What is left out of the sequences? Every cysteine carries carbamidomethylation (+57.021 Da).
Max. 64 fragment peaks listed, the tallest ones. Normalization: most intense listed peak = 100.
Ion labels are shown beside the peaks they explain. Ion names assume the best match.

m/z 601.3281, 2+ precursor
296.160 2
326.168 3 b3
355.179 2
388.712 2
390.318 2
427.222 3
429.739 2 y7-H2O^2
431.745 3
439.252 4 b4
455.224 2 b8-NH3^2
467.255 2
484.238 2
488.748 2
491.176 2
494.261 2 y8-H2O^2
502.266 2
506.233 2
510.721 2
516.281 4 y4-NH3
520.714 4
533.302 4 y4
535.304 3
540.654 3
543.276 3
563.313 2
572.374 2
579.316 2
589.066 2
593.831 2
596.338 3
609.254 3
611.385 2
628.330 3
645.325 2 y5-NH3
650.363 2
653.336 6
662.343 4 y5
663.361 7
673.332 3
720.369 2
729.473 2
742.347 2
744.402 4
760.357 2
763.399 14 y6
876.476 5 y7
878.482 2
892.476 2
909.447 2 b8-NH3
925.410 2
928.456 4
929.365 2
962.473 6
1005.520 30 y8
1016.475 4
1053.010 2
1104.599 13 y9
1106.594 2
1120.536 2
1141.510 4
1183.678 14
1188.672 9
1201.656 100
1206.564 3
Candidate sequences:
1. PVEITEKETR (very high, 99%)
Intensity explained: 27%
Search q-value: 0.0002
Organism: Homo sapiens
Residues the ladder does not order: K7-R10

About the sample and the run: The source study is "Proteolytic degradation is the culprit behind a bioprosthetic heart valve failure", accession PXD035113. Derived from Homo sapiens. Proteins were subjected to digestion with trypsin. Recorded on maXis.